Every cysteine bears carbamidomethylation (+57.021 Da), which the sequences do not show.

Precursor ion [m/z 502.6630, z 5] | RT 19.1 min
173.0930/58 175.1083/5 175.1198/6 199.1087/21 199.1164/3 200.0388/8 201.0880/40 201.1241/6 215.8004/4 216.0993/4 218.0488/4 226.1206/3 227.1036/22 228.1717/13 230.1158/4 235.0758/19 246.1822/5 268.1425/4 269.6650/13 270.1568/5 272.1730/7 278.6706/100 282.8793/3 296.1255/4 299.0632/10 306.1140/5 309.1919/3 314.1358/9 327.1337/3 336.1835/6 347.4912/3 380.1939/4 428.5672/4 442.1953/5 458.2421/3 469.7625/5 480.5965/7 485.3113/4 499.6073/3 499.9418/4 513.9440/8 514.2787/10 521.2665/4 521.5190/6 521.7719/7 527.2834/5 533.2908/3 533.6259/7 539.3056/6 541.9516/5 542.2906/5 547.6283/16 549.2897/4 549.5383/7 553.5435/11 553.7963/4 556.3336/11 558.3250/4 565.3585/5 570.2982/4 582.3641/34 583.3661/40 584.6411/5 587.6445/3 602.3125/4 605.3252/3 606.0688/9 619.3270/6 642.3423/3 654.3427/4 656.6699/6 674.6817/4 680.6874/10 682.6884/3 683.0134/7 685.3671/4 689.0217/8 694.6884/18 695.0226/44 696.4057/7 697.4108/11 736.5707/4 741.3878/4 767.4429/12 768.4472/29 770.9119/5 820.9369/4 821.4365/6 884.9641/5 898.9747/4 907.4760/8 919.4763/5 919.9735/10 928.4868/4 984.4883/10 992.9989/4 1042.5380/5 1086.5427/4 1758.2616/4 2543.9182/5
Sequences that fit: {"AEVKPESQTTTQRPQ(deam)RDQRPR": "probable"}
Modifications: deamidation on Q15
Elemental formula: C102H173N37O37
Precursor mass error: -0.3 ppm
Protein: GTPase activating protein (SH3 domain) binding protein 1 (G3BP1, A0A671US19)
Location: 300-320
Species: Sparus aurata
Precursor neutral mass: 2508.279 Da
Matched peaks: a2 173.0930 | y1 175.1198 | b2 201.0880 | y4-NH3++ 270.1568 | y2 272.1730 | y4++ 278.6706 | int. PES-H2O 296.1255 | int. PES 314.1358 | y5++ 336.1835 | int. PESQ 442.1953 | y12+++ 513.9440 | y12+++ isotope 514.2787 | y8++ 527.2834 | y4-NH3 539.3056 | y13+++ 547.6283 | y4 556.3336 | y9++ 605.3252 | y15+++ 619.3270 | b6 654.3427 | b18+++ 694.6884 | b7 741.3878 | y13++ 820.9369 | y13++ isotope 821.4365 | y14++ 884.9641 | y15-H2O++ 919.4763 | b16++ 919.9735 | y15++ 928.4868 | y16-NH3++ 984.4883 | y16++ 992.9989

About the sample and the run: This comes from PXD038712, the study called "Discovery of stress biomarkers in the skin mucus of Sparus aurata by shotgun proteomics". Organism: Sparus aurata. The sample: material: skin mucus; treatment: hypoxia. Proteins were cut into peptides with trypsin. Spectrometer: Q Exactive.